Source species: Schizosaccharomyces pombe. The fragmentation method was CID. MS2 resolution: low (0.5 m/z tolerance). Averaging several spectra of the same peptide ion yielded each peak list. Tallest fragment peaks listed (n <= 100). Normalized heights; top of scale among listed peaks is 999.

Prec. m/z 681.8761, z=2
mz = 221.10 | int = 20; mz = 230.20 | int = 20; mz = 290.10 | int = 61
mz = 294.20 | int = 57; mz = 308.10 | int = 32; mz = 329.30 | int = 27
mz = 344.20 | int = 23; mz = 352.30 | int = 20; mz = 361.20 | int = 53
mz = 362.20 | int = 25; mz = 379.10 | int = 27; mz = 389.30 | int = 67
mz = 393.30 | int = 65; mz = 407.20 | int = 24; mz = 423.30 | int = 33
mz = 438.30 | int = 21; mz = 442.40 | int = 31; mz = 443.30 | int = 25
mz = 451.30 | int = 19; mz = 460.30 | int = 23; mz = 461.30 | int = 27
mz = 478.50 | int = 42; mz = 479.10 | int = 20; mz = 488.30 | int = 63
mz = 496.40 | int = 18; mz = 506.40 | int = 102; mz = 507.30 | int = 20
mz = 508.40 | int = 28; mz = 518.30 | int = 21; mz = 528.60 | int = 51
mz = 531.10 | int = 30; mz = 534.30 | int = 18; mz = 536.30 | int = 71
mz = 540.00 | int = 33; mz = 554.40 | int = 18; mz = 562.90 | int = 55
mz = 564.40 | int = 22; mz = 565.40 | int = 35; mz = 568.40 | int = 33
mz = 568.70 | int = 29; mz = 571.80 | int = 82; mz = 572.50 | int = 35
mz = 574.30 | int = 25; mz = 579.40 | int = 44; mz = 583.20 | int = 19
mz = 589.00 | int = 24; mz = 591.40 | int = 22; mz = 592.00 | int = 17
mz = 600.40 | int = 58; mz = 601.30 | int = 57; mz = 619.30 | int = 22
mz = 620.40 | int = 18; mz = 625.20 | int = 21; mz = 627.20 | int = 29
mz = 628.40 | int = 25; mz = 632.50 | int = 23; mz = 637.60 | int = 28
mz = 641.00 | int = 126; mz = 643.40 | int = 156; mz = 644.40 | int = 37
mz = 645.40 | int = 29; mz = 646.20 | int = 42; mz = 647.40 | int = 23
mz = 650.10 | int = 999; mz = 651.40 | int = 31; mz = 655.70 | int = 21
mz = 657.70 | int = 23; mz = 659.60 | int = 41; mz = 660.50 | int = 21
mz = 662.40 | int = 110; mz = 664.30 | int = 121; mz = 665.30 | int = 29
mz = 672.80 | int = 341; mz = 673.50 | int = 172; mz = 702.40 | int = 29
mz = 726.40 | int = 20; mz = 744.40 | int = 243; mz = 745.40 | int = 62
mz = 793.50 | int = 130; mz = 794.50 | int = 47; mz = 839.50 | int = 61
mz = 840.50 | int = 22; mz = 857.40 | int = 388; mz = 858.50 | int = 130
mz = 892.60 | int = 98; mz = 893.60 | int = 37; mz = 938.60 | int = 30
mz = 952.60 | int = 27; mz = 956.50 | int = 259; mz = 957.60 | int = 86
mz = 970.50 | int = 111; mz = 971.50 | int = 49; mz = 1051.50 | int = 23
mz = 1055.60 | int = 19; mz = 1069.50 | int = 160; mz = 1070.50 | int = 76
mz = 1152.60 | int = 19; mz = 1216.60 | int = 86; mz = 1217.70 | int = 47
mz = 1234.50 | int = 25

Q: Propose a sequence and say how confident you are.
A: YGSVVLTHIVM(+15.99)K 99%

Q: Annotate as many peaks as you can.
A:
  857.40 y7 or b8
  672.80 p-H2O++
  956.50 y8
  744.40 y6
  1069.50 b10
  643.40 y5
  970.50 b9
  506.40 y4 or b5
  1216.60 b11
  957.60 y8 isotope
  571.80 y10++
  1070.50 b10 isotope
  393.30 y3
  745.40 y6 isotope
  290.10 b3-H2O
  294.20 y2
  971.50 b9 isotope
  1217.70 b11 isotope
  644.40 y5 isotope
  308.10 b3
  938.60 y8-H2O
  702.40 b7-H2O
  379.10 a4
  952.60 b9-H2O
  407.20 b4
  1051.50 b10-H2O
  619.30 b6
  221.10 b2
  726.40 y6-H2O

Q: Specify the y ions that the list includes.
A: y2, y3, y5, y6, y8 and y10.

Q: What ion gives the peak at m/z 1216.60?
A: The ion at m/z 1216.60 is b11, corresponding to the first 11 residues (YGSVVLTHIVM), charge 1+.

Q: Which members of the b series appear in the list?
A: b2, b3, b4, b6, b9, b10 and b11.

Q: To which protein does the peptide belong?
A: Large ribosomal subunit protein eL14 (rpl14, O94238), residues 53 to 64.